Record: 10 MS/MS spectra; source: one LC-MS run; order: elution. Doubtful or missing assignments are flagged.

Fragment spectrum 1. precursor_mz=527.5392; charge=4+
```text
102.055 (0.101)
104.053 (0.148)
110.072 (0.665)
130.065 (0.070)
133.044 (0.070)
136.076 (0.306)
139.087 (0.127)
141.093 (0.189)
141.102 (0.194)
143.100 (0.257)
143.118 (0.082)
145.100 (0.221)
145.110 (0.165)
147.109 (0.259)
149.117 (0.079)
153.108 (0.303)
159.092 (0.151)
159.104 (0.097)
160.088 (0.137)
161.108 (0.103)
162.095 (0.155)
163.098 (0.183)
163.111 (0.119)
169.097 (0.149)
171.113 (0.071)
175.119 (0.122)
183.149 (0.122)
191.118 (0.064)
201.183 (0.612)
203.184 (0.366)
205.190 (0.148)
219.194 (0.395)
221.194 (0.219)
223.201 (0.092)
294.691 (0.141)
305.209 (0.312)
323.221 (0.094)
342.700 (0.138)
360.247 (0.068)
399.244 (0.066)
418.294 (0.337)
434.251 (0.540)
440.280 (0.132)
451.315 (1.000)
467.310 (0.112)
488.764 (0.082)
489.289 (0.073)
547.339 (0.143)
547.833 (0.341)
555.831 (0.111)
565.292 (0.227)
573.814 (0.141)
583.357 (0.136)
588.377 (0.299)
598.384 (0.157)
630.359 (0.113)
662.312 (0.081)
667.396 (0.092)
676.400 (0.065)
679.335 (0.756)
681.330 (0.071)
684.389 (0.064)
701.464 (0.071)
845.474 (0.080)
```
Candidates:
* (itraq8)-EMNPALGIDC(cam)LHK(itraq8) picked at isotope +1 | confident
Formula: C77[13C]14H152N24[15N]2O26S2 | Explained intensity: 38% | Bond coverage: 9 of 12 | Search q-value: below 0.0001 | Protein match: T-complex protein 1 subunit epsilon (CCT5, P48643) | Location: 484-496
Annotation:
102.055 → E immonium
104.053 → M immonium
110.072 → H immonium
133.044 → C(cam) immonium
294.691 → y2^2
305.209 → cleaved tag
434.251 → b1
451.315 → y1
488.764 → y5^2
565.292 → b2
573.814 → y7^2
588.377 → y2
630.359 → y8^2
662.312 → b3-NH3
679.335 → b3
701.464 → y3

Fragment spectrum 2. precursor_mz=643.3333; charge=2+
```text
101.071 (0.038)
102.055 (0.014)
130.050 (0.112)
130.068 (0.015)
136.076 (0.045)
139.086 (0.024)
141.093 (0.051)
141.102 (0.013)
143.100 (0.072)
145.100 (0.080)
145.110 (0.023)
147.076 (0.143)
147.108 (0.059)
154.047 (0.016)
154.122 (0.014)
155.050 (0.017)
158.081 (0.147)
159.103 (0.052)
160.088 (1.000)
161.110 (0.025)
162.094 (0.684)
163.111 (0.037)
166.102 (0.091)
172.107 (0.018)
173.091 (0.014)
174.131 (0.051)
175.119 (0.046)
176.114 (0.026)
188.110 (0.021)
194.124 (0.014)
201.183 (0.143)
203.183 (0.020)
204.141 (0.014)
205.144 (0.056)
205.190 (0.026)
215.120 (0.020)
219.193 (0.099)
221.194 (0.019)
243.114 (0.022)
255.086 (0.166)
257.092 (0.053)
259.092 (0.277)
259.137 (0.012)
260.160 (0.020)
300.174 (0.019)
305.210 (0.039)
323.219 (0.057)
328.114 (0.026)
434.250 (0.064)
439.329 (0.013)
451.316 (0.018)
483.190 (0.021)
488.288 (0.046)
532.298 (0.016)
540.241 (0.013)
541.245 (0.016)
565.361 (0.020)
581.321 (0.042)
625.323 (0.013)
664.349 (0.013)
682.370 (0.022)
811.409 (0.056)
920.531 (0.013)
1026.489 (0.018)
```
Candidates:
* (itraq8)-EFTESQLQ | likely
Annotation:
101.071 → Q immonium
102.055 → E immonium
130.050 → y1-NH3
147.076 → y1
260.160 → y2
305.210 → cleaved tag
434.250 → b1
581.321 → b2
664.349 → b3-H2O
682.370 → b3
811.409 → b4
1026.489 → b6

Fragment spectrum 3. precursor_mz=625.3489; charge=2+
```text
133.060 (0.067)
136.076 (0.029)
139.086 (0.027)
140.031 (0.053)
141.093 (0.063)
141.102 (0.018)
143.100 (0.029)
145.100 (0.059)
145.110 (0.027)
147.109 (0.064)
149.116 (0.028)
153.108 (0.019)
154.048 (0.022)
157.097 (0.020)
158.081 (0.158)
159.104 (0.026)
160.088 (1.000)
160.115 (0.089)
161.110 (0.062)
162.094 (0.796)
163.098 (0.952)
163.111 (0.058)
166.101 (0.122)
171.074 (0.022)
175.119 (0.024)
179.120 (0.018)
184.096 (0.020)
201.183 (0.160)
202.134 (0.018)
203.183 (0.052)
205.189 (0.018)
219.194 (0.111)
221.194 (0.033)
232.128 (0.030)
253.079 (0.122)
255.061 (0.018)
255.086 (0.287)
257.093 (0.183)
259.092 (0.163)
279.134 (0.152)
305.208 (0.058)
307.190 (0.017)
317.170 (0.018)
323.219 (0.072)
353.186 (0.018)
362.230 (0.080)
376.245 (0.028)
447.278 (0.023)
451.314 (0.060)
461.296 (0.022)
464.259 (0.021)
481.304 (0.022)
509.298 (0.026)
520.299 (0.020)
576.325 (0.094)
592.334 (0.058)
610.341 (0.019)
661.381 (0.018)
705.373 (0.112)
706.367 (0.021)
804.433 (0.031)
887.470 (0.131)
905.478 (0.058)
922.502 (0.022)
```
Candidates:
* (itraq8)-GVDEVTIVN | probable
Formula: C47[13C]7H92N13[15N]O19 | Explained intensity: 11% | Bond coverage: 8 of 8 | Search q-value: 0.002
Annotation:
133.060 → y1
232.128 → y2
305.208 → cleaved tag
362.230 → b1
461.296 → b2
576.325 → b3
705.373 → b4
804.433 → b5
887.470 → b6-H2O
905.478 → b6

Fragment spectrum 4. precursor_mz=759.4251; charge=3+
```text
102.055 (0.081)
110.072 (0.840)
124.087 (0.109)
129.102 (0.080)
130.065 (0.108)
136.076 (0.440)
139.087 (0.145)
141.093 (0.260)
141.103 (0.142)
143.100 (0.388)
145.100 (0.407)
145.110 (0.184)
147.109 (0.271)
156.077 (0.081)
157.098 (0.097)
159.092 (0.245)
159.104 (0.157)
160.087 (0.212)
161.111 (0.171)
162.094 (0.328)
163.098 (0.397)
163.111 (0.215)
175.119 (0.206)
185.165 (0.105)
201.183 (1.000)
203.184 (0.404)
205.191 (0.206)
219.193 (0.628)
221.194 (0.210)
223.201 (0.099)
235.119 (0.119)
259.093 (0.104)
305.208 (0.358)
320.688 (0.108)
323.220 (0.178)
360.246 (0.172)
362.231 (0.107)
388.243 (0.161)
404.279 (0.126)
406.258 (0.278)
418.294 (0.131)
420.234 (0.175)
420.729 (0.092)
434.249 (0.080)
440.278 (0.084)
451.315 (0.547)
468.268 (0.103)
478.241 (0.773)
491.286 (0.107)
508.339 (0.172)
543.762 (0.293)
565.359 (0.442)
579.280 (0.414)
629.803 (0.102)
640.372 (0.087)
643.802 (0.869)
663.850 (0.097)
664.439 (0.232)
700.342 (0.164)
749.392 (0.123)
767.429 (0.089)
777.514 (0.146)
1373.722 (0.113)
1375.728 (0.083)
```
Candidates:
* (itraq8)-TPHAEDMAELVIVGGK(itraq8) picked at isotope +1 | confident
Formula: C86[13C]14H167N25[15N]2O30S | Explained intensity: 34% | Bond coverage: 12 of 15 | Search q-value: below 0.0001 | Protein match: Cadherin-13 (CDH13, P55290) | Location: 100-115
Annotation:
102.055 → E immonium
110.072 → H immonium
320.688 → b3^2
406.258 → b1
420.729 → b5^2
451.315 → y1
478.241 → b6^2
508.339 → y2
543.762 → b7^2
565.359 → y3
579.280 → b8^2
640.372 → b3
643.802 → b9^2
700.342 → b10^2
777.514 → y5

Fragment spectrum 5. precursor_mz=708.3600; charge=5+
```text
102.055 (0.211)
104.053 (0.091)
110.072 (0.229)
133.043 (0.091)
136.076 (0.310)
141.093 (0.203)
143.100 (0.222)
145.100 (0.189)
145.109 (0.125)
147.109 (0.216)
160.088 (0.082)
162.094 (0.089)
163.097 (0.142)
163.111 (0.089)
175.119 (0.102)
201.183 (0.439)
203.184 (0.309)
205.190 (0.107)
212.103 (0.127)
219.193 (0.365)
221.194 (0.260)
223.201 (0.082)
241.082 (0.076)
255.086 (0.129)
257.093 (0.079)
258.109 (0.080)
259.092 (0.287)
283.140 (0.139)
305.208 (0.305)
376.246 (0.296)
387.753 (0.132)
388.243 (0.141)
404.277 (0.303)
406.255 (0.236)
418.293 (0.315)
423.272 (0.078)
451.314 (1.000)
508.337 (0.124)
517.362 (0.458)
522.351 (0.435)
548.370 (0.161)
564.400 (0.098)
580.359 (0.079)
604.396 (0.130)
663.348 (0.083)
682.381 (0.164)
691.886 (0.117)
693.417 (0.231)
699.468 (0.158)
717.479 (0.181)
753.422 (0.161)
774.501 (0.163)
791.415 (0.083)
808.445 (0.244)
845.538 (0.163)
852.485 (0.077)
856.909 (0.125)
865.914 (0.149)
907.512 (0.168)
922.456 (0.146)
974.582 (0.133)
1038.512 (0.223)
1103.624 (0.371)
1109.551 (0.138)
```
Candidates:
* (itraq8)-TPGAVNAC(cam)HLSC(cam)SALLQDN(deam)IADAVAC(cam)AK(itraq8) picked at isotope +1 | possible
* (itraq8)-TPGAVNAC(cam)HLSC(cam)SALLQDNIADAVAC(cam)AK(itraq8) picked at isotope +2 | unlikely
* (itraq8)-TPGAVNAC(cam)HLSC(cam)SALLQ(deam)DNIADAVAC(cam)AK(itraq8) picked at isotope +1 | unlikely
Protein match: Lysozyme C (LYZ, P61626) | Location: 88-115
Annotation for the first candidate:
110.072 → H immonium
133.043 → C(cam) immonium
258.109 → ADA internal
305.208 → cleaved tag
406.255 → b1
451.314 → y1
522.351 → y2
663.348 → b10^2
682.381 → y3
753.422 → y4
852.485 → y5
856.909 → b14-H2O^2
865.914 → b14^2
922.456 → b15^2

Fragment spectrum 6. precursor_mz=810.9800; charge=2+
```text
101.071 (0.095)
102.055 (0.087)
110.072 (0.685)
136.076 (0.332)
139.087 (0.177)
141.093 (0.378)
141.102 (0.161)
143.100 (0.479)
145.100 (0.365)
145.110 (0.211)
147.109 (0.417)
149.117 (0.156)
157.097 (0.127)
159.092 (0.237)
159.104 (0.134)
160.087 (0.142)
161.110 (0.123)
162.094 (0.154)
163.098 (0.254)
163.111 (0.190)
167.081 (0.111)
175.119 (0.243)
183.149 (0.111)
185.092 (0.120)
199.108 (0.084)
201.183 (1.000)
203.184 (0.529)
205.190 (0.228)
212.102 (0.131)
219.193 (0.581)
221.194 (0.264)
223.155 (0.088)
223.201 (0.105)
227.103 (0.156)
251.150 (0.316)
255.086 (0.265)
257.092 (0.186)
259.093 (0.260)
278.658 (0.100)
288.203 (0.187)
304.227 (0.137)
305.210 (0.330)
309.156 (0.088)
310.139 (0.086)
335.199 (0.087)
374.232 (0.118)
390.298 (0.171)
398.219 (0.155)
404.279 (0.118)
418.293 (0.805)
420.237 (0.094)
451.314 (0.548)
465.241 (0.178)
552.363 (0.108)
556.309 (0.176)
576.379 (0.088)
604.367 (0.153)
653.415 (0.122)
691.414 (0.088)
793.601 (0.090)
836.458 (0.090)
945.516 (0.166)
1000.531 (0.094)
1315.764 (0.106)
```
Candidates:
* (itraq8)-LWSYLTTK(itraq8) picked at isotope +1 | confident
Formula: C63[13C]14H122N16[15N]2O19 | Explained intensity: 22% | Bond coverage: 6 of 7 | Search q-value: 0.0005 | Protein match: Inter-alpha-trypsin inhibitor heavy chain H5 (ITIH5, Q86UX2) | Location: 576-583
Annotation:
136.076 → Y immonium
159.092 → W immonium
305.210 → cleaved tag
390.298 → a1
418.293 → b1
451.314 → y1
552.363 → y2
576.379 → a2
604.367 → b2
653.415 → y3
691.414 → b3
836.458 → b4-H2O

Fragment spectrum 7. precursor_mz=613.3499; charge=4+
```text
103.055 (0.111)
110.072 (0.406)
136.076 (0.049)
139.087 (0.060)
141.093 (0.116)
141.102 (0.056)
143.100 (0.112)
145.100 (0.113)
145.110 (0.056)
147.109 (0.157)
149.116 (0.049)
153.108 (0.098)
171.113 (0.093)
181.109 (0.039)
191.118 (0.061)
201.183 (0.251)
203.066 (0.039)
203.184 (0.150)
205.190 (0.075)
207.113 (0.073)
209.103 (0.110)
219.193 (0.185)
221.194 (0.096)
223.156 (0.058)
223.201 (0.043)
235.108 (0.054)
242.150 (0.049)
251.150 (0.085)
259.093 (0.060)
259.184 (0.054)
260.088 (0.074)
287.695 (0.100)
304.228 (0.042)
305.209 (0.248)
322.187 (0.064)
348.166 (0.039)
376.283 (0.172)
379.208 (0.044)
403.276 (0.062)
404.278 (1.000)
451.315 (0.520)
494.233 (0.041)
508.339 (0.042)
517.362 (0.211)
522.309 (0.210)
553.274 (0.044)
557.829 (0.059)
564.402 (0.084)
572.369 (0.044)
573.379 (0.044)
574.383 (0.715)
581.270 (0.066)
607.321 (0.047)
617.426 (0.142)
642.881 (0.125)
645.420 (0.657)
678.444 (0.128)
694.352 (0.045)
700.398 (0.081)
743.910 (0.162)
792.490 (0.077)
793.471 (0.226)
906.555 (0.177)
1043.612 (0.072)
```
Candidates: no confident match

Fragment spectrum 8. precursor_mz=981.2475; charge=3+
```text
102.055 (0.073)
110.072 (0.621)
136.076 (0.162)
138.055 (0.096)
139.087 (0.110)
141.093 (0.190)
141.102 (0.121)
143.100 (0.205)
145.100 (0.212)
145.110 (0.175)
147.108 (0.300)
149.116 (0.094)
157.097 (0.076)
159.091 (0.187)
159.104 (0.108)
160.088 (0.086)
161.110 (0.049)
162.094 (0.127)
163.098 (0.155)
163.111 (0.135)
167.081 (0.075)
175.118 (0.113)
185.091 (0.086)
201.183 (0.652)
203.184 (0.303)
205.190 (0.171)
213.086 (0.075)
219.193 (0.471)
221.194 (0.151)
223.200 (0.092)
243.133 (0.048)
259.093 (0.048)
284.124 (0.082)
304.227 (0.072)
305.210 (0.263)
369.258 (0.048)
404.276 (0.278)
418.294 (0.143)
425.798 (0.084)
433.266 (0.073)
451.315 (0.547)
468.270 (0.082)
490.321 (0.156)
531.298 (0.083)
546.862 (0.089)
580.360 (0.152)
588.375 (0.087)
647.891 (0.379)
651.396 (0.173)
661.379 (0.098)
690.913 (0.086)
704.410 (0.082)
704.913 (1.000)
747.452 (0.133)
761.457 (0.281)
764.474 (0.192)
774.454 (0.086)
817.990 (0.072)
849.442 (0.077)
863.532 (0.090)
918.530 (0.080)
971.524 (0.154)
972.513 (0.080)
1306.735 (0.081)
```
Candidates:
* (itraq8)-K(itraq8)LELSDNIISGGLEVLAEK(itraq8) picked at isotope +1 | confident
Formula: C110[13C]21H226N31[15N]3O40 | Explained intensity: 36% | Bond coverage: 14 of 18 | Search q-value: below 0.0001 | Protein match: Acidic leucine-rich nuclear phosphoprotein 32 family member E (ANP32E, Q9BTT0) | Location: 68-86
Annotation:
102.055 → E immonium
305.210 → cleaved tag
369.258 → b1^2
425.798 → b2^2
451.315 → y1
490.321 → b3^2
546.862 → b4^2
580.360 → y2
647.891 → b6^2
651.396 → y3
704.913 → b7^2
747.452 → y4-NH3
761.457 → b8^2
764.474 → y4
817.990 → b9^2
863.532 → y5
918.530 → b12^2
1306.735 → y10

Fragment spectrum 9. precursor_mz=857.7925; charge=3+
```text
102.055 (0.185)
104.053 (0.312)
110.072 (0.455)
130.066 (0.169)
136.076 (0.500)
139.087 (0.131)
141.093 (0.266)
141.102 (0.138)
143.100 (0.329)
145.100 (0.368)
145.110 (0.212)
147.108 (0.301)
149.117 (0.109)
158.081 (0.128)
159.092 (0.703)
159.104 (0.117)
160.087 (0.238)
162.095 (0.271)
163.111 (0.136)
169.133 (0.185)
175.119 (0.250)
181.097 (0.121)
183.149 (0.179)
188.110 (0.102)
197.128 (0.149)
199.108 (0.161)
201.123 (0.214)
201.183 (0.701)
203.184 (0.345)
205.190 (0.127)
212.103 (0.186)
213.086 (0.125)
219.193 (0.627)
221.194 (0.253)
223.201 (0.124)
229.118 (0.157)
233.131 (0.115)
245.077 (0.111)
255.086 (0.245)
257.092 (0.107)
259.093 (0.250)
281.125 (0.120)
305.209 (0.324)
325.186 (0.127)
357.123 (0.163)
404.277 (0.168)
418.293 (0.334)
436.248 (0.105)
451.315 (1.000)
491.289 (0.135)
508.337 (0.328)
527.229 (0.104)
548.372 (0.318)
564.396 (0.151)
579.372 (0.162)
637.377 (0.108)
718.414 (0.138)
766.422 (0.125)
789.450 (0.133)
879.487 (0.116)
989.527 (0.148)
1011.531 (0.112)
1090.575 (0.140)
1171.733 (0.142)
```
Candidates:
* (itraq8)-WLNAAETWVDISSNTAGK(itraq8) | probable
Formula: C101[13C]14H179N29[15N]2O35 | Explained intensity: 23% | Bond coverage: 8 of 17 | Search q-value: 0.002 | Protein match: Neutral alpha-glucosidase AB (GANAB, Q14697) | Location: 315-332
Annotation:
102.055 → E immonium
159.092 → W immonium
305.209 → cleaved tag
451.315 → y1
491.289 → b1
508.337 → y2
579.372 → y3
718.414 → b3
789.450 → b4
989.527 → b6
1090.575 → b7

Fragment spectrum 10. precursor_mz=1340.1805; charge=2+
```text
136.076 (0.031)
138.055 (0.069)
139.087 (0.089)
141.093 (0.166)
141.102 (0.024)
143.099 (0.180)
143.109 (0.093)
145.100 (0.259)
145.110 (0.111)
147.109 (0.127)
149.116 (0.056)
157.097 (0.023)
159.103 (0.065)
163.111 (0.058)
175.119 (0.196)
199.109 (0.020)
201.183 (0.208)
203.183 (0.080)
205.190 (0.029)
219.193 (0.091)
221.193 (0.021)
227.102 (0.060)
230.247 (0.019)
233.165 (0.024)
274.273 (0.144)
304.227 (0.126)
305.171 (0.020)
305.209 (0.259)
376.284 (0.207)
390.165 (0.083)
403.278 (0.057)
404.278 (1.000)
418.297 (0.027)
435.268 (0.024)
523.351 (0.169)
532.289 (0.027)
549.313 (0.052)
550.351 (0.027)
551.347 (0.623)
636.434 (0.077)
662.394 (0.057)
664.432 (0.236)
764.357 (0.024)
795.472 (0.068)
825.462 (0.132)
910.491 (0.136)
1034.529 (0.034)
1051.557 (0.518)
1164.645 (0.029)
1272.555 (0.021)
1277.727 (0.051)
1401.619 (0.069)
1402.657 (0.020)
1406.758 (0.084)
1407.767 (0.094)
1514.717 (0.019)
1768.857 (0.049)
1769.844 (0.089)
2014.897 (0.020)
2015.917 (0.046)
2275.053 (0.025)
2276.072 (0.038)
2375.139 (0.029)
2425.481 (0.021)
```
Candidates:
* (itraq8)-VFIMDSC(cam)DELIPEYLNFIR picked at isotope +1 | confident
Formula: C115[13C]7H188N27[15N]O35S2 | Explained intensity: 61% | Bond coverage: 14 of 18 | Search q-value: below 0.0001 | Protein match: Heat shock protein HSP 90-beta (HSP90AB1, P08238) | Location: 360-378
Annotation:
136.076 → Y immonium
175.119 → y1
199.109 → PE-CO internal
227.102 → PE internal
376.284 → a1
390.165 → PEY internal
404.278 → b1
435.268 → y3
523.351 → a2
532.289 → y4-NH3
549.313 → y4
551.347 → b2
636.434 → a3
662.394 → y5
664.432 → b3
764.357 → PEYLNF internal
795.472 → b4
825.462 → y6
910.491 → b5
1034.529 → y8-NH3
1051.557 → y8
1164.645 → y9
1277.727 → y10
1401.619 → b9
1406.758 → y11
1407.767 → y11 iso1
1514.717 → b10
1768.857 → y14
2014.897 → y16
2275.053 → y18
2276.072 → y18 iso1

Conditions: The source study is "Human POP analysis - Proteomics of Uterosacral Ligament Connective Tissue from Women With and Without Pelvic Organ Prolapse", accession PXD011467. The sample was prepared from Homo sapiens. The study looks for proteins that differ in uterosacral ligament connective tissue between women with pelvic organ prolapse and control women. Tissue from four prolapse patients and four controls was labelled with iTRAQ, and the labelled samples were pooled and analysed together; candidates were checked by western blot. The sample: material: uterosacral ligament connective tissue. Protease used: trypsin. Data acquired on Q Exactive.